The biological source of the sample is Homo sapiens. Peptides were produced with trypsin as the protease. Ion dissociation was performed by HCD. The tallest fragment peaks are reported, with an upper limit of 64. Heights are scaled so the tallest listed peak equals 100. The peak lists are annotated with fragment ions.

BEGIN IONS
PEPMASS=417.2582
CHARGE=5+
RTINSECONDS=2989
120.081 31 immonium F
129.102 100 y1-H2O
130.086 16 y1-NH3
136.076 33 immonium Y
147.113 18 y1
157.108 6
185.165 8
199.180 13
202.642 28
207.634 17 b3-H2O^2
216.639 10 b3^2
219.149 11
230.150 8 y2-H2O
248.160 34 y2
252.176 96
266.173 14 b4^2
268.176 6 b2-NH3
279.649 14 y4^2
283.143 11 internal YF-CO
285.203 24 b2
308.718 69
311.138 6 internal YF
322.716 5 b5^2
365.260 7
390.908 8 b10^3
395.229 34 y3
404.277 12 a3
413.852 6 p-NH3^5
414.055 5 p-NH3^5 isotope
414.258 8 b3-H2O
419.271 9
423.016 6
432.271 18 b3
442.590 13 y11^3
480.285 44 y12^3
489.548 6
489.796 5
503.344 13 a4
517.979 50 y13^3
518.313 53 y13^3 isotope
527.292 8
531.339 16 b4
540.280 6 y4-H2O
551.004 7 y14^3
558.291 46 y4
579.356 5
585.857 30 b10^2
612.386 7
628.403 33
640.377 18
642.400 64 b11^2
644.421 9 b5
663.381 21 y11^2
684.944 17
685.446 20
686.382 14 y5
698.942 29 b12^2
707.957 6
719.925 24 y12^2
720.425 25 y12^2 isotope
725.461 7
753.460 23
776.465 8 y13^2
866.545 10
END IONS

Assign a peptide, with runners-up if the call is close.
RKFVLLAREGLLKYFTK 99%

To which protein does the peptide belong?
Arf-GAP with dual PH domain-containing protein 2 (ADAP2, Q9NPF8), residues 152 to 168.